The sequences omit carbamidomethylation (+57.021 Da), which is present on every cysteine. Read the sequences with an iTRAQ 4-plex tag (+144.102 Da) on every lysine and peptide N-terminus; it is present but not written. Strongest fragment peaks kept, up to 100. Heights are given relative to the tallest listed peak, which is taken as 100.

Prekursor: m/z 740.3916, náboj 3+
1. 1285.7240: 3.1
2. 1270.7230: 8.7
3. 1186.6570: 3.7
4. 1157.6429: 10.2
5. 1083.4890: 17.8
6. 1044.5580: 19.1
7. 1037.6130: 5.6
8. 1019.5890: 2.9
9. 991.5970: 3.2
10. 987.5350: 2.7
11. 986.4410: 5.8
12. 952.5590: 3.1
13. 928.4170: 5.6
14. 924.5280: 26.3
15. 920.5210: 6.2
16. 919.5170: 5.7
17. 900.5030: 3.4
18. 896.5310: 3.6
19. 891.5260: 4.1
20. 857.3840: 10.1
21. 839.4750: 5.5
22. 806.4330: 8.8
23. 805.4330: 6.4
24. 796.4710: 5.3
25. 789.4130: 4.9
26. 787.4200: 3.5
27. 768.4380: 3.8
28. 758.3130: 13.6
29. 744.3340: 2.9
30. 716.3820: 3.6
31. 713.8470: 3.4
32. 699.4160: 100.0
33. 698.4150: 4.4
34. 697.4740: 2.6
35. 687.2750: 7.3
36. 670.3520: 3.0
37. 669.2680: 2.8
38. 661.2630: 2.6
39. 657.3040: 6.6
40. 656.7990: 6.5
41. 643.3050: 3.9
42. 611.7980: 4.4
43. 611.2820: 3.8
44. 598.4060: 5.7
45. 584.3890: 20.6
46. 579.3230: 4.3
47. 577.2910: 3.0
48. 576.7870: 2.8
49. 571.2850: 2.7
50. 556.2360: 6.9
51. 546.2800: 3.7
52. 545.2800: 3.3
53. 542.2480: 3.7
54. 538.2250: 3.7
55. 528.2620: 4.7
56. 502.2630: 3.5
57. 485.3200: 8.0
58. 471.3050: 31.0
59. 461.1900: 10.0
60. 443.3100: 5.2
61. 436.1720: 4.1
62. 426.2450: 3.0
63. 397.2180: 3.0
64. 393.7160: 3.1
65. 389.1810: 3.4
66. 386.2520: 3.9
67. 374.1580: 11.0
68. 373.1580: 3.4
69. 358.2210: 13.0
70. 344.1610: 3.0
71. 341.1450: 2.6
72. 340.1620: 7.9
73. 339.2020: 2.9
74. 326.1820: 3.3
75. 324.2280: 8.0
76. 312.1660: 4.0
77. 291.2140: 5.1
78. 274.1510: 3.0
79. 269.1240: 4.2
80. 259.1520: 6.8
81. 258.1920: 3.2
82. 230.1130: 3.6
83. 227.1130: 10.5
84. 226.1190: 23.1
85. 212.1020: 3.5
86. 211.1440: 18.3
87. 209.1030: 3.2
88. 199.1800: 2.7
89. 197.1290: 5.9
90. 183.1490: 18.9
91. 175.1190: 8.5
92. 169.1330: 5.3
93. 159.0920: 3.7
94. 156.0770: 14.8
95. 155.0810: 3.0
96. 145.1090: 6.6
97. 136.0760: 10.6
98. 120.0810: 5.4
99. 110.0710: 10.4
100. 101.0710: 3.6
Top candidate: NVLLDPQLVPGGGASEMAVAH, 0.99
Modifications: only the fixed ones
Formula: C94[13C]3H159N26[15N]O30S
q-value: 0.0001
Order taken from the database: G11-A14
Fragment matches:
mz,ion
156.0770,y1+ +H
227.1130,y2+ +A
326.1820,y3+ +V
397.2180,y4+ +A
528.2620,y5+ +M
657.3040,y6+ +E
744.3340,y7+ +S
986.4410,y11+
1083.4890,y12+ +P
542.2480,y12++
259.1520,b1+ +N
358.2210,b2+ +V
471.3050,b3+ +L
584.3890,b4+ +L
699.4160,b5+ +D
796.4710,b6+ +P
924.5280,b7+ +Q
1037.6130,b8+ +L
209.1030,y2-H2O+
443.3100,a3+
896.5310,a7+
155.0810,PG internal
169.1330,VP-CO internal
197.1290,VP internal
212.1020,PGG internal
226.1190,PQ internal
269.1240,PGGG internal
339.2020,PQL internal
340.1620,PGGGA internal
341.1450,DPQ internal
101.0710,Q immonium
110.0710,H immonium
145.1090,cleaved tag

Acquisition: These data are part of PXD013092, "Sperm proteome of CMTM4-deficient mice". Taxonomy: Mus musculus. Conditions of this sample: material: sperm; itraq mix: Cmtm4 knockout and wild type. The digesting enzyme was trypsin. MS used: Q Exactive.